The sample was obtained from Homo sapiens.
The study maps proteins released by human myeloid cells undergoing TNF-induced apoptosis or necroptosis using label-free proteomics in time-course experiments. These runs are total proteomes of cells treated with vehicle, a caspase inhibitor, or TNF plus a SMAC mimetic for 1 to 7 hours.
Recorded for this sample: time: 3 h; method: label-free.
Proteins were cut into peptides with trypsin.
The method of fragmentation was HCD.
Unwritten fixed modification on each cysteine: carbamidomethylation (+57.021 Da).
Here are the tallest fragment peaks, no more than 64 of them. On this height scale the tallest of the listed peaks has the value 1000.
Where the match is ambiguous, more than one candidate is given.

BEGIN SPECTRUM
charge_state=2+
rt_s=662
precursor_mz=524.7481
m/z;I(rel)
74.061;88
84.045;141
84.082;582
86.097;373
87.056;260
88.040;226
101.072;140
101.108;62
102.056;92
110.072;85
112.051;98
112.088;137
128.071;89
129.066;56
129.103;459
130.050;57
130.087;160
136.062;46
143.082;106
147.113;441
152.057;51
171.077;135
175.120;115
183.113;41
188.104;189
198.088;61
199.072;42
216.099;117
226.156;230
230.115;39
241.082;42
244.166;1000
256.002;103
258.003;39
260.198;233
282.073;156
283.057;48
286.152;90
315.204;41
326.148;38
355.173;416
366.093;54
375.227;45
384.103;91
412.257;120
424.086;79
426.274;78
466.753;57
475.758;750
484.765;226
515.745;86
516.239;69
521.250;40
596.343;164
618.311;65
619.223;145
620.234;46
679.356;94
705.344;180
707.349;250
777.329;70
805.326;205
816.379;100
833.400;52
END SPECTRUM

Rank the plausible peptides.
#1 NTQSNEDLK | 0.99

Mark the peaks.
147.113: y1 +K, 260.198: y2 +L, 375.227: y3 +D, 618.311: y5 +NE, 705.344: y6 +S, 833.400: y7 +Q, 216.099: b2 +NT, 129.103: y1-H2O, 130.087: y1-NH3, 816.379: y7-NH3, 198.088: b2-H2O, 199.072: b2-NH3, 326.148: b3-H2O, 87.056: a1, 188.104: a2, 515.745: precursor-H2O++, 516.239: precursor-NH3++, 74.061: Imm-T, 84.045: Imm-E-H2O, 84.082: Imm-K-NH3, 86.097: Imm-L/I, 88.040: Imm-D, 101.072: Imm-Q, 101.108: Imm-K, 102.056: Imm-E

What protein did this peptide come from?
Golgin subfamily A member 2 (GOLGA2, Q08379), residues 303 to 311.

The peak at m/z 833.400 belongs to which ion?
The annotation at m/z 833.400 is y7, which stands for the last 7 residues (QSNEDLK), charge 1+.